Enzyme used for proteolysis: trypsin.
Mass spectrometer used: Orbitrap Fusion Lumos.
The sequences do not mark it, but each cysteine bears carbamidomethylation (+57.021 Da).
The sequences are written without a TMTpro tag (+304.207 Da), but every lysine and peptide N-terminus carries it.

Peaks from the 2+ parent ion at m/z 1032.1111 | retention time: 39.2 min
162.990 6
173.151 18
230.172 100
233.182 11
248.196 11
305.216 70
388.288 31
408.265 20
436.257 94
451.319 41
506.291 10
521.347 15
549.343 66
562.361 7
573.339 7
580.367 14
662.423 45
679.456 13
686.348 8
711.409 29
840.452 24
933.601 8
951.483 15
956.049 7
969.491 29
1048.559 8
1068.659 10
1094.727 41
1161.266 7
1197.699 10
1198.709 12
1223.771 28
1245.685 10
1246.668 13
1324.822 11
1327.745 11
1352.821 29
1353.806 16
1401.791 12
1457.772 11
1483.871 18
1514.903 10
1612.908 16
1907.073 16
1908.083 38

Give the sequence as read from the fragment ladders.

The precursor ion (m/z 1032.1111, charge 2+) has a neutral mass of 2062.208 Da.

y series read C-terminus first; origin at water plus a proton (19.018):
y1 451.319: +432.301 = K(+304.21)
y2 580.367: +129.048 = E
y3 711.409: +131.042 = M
y4 840.452: +129.043 = E
y5 969.491: +129.039 = E
y6 1401.791: +432.300 = K(+304.21)
Delta mass, final y ion to intact peptide (MH+): 661.42 = a gap of unknown composition

b fragments, read from the N-terminus, starting with one proton (1.007):
b1 436.257: +435.250 = M with the terminal +304.21
b2 549.343: +113.086 = L/I
b3 662.423: +113.080 = L/I
b4 1094.727: +432.304 = K(+304.21)
b5 1223.771: +129.044 = E
b6 1352.821: +129.050 = E
b7 1483.871: +131.050 = M
b8 1612.908: +129.037 = E
(MH+ - H2O) less the final b ion: 432.30 = K(+304.21)

This spectrum was matched to MILKEEMEK, which has a computed mass of 2062.199 Da. The masses do not tell L from I, so that choice is not read from the ladders.

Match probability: 99%
What each peak is:
* 436.257 = b1
* 305.216 = whole tag
* 549.343 = b2
* 662.423 = b3
* 451.319 = y1
* 1094.727 = b4
* 711.409 = y3
* 1352.821 = b6
* 969.491 = y5
* 1223.771 = b5
* 840.452 = y4
* 408.265 = a1
* 1483.871 = b7
* 1612.908 = b8
* 951.483 = y5-H2O
* 521.347 = a2
* 580.367 = y2
* 1401.791 = y6
* 1324.822 = a6
* 1514.903 = y7
* 562.361 = y2-H2O